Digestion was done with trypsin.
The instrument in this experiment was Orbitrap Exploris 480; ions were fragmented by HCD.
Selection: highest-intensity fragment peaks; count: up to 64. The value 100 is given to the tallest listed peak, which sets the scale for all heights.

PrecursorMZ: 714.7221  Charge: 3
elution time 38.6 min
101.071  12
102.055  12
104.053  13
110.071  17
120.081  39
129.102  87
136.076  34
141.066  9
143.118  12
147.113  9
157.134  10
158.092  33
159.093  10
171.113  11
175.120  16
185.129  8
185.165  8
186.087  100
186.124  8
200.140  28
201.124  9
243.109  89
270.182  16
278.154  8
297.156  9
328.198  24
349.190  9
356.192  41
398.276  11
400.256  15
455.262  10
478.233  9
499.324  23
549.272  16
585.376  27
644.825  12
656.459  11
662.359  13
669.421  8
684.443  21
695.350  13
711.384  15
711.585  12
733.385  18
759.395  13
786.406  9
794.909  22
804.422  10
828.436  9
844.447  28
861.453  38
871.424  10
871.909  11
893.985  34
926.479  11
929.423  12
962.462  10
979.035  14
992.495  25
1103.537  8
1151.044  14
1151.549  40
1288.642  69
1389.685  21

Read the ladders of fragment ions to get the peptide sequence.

Taking the precursor at m/z 714.7221 with its charge of 3+, we get a neutral mass of 2141.144 Da.

With water plus a proton (19.018) as the starting point, the y ladder from the C-terminus reads:
y1 147.113: +128.095 = K
y2 278.154: +131.041 = M
y3 349.190: +71.036 = A
y4 478.233: +129.043 = E
y5 549.272: +71.039 = A
y6 662.359: +113.087 = L/I
y7 733.385: +71.026 = A
y8 804.422: +71.037 = A
y9 861.453: +57.031 = G
y10 992.495: +131.042 = M
y? 1288.642: +296.147 = an unresolved gap
y? 1389.685: +101.043 = T
Mass difference, last y ion to MH+: 752.47 = an unresolved gap

For the b series, read from the N-terminus and start from a proton (1.007):
b2 186.087: +185.080 = a gap that may be A + N, or G + Q (this step gives no order)
b3 243.109: +57.022 = G
b4 356.192: +113.083 = L/I
b5 455.262: +99.070 = V

Given the precursor mass, the b ion at 455.262 and the y ion at 1389.685 break bonds that are 298.21 apart: an unresolved gap

These steps get as far as <gap 185.080>GLV<gap 298.21>T<gap 296.147>MGAALAEAMK, leaving the gaps open. Read L as L or I.

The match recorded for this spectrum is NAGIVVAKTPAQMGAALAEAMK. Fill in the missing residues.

185.080: NA, 185.080 by calculation
298.21: VAK, 298.200 by calculation
296.147: PAQ, 296.148 by calculation
Whole peptide: calculated 2141.134 Da, measured 2141.144.

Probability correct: 0.99
Labelled peaks: {"101.071": "immonium Q", "102.055": "immonium E", "104.053": "immonium M", "129.102": "y1-H2O", "143.118": "internal GI-CO", "147.113": "y1", "157.134": "internal AL-CO", "158.092": "a2", "171.113": "internal GI", "185.129": "internal AL", "186.087": "b2", "200.140": "internal AK", "243.109": "b3", "270.182": "internal GIV", "278.154": "y2", "297.156": "internal PAQ", "328.198": "a4", "349.190": "y3", "356.192": "b4", "398.276": "internal VVAK", "400.256": "internal VAKT", "455.262": "b5", "478.233": "y4", "549.272": "y5", "644.825": "y13^2+", "662.359": "y6", "695.350": "y14^2+", "733.385": "y7", "759.395": "y15^2+", "794.909": "y16^2+", "804.422": "y8", "844.447": "y17^2+", "861.453": "y9", "893.985": "y18^2+", "979.035": "y20^2+", "992.495": "y10", "1103.537": "y11-NH3", "1288.642": "y13", "1389.685": "y14"}